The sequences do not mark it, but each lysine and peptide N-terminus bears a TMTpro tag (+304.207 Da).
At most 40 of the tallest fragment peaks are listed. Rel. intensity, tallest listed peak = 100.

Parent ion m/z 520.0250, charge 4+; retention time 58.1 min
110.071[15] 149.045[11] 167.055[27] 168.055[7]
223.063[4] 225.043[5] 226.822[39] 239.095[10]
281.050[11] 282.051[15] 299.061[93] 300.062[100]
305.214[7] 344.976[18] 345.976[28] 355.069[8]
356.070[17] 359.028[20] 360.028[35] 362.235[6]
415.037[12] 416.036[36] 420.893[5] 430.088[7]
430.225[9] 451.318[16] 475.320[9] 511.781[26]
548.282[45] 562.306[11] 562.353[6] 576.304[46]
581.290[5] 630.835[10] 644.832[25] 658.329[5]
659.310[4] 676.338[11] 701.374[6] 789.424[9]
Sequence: RTPFTDEHLQPFER
Est. probability: 90%
Elemental formula: C87[13C]7H142N24[15N]2O27
Calculated mass: 2076.0713 Da
Error: -0.2 ppm
Backbone bonds with an ion: 5 of 13
Annotation: 548.282 -> y4+; 676.338 -> y5+; 789.424 -> y6+; 511.781 -> b6++; 576.304 -> b7++; 644.832 -> b8++; 430.225 -> b8+++; 701.374 -> b9++; 658.329 -> y5-H2O+; 659.310 -> y5-NH3+; 110.071 -> imm(H); 305.214 -> tag ion

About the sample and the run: The protease here was trypsin. Data were collected on Orbitrap Fusion Lumos.